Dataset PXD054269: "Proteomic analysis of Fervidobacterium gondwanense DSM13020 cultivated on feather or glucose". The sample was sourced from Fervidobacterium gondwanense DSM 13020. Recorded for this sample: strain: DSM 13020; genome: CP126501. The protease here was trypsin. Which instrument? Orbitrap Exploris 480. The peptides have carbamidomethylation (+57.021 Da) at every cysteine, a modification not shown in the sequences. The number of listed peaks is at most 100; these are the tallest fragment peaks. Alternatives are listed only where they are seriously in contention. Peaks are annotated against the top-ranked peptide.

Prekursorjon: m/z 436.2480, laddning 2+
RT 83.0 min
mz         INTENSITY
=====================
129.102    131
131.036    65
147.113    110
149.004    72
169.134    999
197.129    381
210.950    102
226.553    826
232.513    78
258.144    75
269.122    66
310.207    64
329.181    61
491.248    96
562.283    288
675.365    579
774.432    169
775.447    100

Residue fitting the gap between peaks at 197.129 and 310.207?
Spacing 113.078 -> leucine or isoleucine (L/I), residue mass 113.084.

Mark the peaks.
y1 +K 147.113
y5 491.248
y6 +A 562.283
y7 +L 675.365
y8 +V 774.432
b2 +PV 197.129
b3 +L 310.207
y1-18 129.102
y2-18 258.144
y3-18 329.181
a2 169.134

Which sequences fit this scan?
PVLAGSAEK - confident, 99%